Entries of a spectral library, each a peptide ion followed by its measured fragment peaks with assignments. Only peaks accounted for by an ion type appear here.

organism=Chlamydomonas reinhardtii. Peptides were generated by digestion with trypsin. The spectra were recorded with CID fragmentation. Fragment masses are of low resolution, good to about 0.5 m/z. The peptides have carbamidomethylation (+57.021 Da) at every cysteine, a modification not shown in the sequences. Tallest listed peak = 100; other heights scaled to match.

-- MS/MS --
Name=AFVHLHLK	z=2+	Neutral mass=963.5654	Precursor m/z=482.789
# ProductMz Abundance label
147.20 7.0 y1
260.27 14.3 y2
318.10 11.9 b3
324.33 26.0 y5++
373.93 96.0 y6++
397.28 31.0 y3
437.25 10.1 b4-H2O
473.58 90.6 p-H2O++
510.30 44.8 y4
511.33 14.1 y4 isotope
568.33 20.6 b5
569.31 8.7 b5 isotope
647.36 100.0 y5
648.34 32.0 y5 isotope
687.43 7.8 b6-H2O
746.43 63.9 y6
747.41 25.3 y6 isotope
818.42 44.8 b7
819.47 24.4 b7 isotope
ID confidence: confident, 99%

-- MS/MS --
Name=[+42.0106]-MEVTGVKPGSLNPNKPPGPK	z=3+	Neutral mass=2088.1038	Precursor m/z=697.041
# ProductMz Abundance label
303.09 10.5 b2
374.12 4.9 a3
402.21 9.7 b3
417.83 17.4 y8++
495.27 11.2 y5
503.21 10.4 b4
542.25 10.6 b5-H2O
659.29 10.2 b6
716.04 14.6 y14++
737.49 4.5 y7
794.09 52.7 y16++
834.49 35.4 y8
835.68 20.6 y8 isotope
844.70 100.0 y17++
894.15 22.5 y18++
948.48 6.0 y9
958.68 9.8 y19++
ID confidence: confident, 99%